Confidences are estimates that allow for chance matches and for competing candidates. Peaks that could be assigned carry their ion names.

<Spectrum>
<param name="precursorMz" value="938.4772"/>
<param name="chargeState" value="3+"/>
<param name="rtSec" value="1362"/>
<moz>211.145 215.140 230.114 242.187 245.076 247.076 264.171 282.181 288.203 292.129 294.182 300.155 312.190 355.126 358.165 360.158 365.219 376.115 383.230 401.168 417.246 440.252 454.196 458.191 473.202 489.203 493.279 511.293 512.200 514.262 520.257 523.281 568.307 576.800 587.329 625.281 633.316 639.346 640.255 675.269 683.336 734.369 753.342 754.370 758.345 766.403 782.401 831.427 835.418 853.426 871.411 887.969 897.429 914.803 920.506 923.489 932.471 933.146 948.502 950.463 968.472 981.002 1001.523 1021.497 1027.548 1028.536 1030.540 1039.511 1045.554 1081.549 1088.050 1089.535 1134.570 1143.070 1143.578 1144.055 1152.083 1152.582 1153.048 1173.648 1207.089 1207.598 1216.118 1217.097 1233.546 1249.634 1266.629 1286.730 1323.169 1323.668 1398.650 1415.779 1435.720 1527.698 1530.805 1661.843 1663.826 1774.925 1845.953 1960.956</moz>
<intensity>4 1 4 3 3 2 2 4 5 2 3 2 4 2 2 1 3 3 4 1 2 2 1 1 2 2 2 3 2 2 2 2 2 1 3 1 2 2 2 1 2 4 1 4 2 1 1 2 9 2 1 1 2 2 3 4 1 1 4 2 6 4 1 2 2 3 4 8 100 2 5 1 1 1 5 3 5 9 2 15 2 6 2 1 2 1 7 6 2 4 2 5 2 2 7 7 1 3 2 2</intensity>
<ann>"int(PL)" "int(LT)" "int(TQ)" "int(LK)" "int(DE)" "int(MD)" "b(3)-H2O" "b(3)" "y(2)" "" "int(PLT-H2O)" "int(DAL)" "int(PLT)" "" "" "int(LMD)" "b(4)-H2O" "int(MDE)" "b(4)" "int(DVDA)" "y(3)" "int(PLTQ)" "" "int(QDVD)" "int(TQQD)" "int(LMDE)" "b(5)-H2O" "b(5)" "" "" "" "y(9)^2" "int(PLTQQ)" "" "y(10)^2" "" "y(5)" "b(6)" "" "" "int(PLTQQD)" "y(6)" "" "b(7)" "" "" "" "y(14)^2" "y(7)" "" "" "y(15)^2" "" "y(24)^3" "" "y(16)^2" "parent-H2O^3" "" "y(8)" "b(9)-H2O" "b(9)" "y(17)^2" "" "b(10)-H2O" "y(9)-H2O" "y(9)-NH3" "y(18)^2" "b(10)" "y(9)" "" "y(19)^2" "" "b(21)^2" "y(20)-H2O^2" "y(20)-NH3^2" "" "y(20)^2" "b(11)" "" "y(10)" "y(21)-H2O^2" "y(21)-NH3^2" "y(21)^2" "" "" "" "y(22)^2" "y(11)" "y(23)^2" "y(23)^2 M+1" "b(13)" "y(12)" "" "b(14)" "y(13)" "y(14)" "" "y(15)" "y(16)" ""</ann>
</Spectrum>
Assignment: APLTQQDVDALMDELKPLTTSEELR (secure)
PTMs: none
Share of listed intensity explained: 86%
Order not fixed by the main ion series: L24-R25

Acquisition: Adult equine tapeworms were maintained in vitro and their secretome was fractionated by size exclusion chromatography into extracellular vesicles (EVs) and EV-depleted excretory-secretory products (ESP). Proteomics profiled whole EVs, trypsin-shaved EV surface proteins and EV-depleted ESP to identify putative immune modulators, searched against a new de novo transcriptome. The sample: organism: Anoplocephala perfoliata; material: excretory-secretory products (culture supernatant of adult worms); medium: supplemented DMEM; time: 5 h in vitro maintenance. Digestion of the proteins employed trypsin. Instrument | Q Exactive HF.